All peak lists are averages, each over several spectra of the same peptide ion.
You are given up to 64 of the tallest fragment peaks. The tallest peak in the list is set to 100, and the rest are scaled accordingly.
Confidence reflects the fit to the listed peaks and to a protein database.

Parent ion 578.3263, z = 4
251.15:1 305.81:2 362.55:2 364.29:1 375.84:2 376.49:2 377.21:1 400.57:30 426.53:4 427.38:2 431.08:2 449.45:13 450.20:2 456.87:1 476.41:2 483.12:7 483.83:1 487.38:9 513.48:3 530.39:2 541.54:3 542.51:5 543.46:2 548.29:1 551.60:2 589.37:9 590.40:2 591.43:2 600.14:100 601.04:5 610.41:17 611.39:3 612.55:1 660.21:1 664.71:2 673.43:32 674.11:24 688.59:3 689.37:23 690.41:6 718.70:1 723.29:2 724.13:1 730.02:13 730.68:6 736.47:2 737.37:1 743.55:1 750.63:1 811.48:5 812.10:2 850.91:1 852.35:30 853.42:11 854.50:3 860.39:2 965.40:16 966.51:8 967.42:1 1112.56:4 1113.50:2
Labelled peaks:
513.48 → y2 +HK[+229.1629]
610.41 → y3 +P
600.14 → y8²⁺
400.57 → y8³⁺
673.43 → y9²⁺ +F
449.45 → y9³⁺
730.02 → y10²⁺ +L
811.48 → y11²⁺ +Y
689.37 → b5
852.35 → b6 +Y
965.40 → b7 +L
1112.56 → b8 +F
487.38 → y6²⁺ or b3
611.39 → y3 iso1
690.41 → b5 iso1
853.42 → b6 iso1
966.51 → b7 iso1
1113.50 → b8 iso1
Sequence: [+229.1629]-AEGAMYLFPQIHLPHK[+229.1629] (almost certain, 99%)
Formula: C103[13C]8H170N24[15N]2O25S | Intensity explained: 73% | Cleavages seen: 6 of 15 | Order not fixed by the main ion series: A1-M5, P9-L13, H15-K16

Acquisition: The biological material was derived from Zea mays. Fragmentation type: CID. Low-resolution MS/MS; allow 0.5 m/z on fragment masses.